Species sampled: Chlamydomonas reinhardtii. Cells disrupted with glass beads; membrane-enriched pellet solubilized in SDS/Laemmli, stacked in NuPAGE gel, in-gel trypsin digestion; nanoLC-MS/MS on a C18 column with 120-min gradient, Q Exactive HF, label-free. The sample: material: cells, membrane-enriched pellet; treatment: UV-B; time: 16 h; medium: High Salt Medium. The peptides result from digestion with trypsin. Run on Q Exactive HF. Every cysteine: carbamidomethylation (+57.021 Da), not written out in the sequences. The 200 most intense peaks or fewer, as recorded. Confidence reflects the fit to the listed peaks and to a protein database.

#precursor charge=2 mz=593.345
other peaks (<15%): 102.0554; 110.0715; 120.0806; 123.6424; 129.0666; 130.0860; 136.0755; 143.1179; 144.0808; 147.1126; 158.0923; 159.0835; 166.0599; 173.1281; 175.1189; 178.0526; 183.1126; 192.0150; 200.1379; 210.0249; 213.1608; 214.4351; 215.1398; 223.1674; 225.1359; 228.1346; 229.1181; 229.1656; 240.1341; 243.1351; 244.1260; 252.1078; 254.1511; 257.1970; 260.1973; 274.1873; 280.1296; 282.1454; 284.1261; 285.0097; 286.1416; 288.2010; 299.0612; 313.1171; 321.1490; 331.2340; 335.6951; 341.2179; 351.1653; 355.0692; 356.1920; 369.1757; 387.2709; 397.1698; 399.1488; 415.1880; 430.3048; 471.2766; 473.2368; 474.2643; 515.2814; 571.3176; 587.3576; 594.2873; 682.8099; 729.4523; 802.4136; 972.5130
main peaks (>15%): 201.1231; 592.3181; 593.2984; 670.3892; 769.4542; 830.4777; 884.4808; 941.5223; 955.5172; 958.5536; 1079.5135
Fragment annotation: 147.1126 y1+; 260.1973 y2+; 331.2340 y3+; 430.3048 y4+; 729.4523 y7+; 958.5536 y9+; 228.1346 b2+; 356.1920 b3+; 130.0860 y1-NH3+; 941.5223 y9-NH3+; 200.1379 a2+; 102.0554 immonium E
Best candidate: NLQTGELVAIK [confident]
Modified residues: none
Theoretical neutral mass: 1184.6765 Da
Matched intensity: 12%
Bonds covered: 7 of 10
Protein: Uncharacterized protein (CHLRE_06g292700v5, A8JFM9)
Organism: Chlamydomonas reinhardtii
Observed mass: 1184.675 Da